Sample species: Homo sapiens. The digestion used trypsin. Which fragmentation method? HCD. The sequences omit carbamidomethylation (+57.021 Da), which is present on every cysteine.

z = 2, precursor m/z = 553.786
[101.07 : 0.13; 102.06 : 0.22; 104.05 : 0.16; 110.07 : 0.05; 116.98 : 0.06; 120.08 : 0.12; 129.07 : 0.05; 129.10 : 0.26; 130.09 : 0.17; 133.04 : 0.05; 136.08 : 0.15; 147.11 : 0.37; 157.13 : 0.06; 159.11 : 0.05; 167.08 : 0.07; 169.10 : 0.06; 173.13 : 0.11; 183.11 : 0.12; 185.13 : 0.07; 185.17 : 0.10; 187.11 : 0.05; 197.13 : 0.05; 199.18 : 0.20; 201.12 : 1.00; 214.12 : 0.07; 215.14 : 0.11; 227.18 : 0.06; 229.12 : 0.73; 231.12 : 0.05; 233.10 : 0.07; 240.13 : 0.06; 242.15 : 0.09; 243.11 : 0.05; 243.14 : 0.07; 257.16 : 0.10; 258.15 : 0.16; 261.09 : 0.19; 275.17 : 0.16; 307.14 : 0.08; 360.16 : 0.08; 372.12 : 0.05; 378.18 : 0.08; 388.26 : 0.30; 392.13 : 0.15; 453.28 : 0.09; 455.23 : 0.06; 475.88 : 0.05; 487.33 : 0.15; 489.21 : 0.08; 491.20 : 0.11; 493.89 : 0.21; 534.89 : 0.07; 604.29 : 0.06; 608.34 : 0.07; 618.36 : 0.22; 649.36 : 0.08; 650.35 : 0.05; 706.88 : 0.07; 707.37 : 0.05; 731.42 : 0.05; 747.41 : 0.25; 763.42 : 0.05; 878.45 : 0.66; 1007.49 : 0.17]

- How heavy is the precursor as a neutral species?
  1105.557 Da, i.e. (m/z − 1.00728) × 2.

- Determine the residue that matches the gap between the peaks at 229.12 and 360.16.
  A difference of 131.04 is observed; it matches methionine (M), residue mass 131.04.

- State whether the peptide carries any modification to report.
  No modifications to list.

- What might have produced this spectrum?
  VEMEMVLQK - 99%

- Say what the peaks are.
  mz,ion
101.07,imm. Q
102.06,imm. E
104.05,imm. M
129.10,y1-H2O
130.09,y1-NH3
147.11,y1
201.12,a2
229.12,b2
231.12,int(MV)
233.10,int(EM-CO)
242.15,int(LQ)
257.16,y2-H2O
258.15,y2-NH3
261.09,int(EM)
275.17,y2
360.16,b3
388.26,y3
392.13,int(MEM)
487.33,y4
489.21,b4
491.20,int(MEMV)
618.36,y5
747.41,y6
878.45,y7
1007.49,y8

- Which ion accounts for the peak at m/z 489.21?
  m/z 489.21: b4, the first 4 residues (VEME), charge 1+.

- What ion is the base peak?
  At m/z 201.12: a2, corresponding to the first 2 residues (VE), charge 1+, minus CO.

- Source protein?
  Caspase-10 (CASP10, Q92851), residues 330 to 338.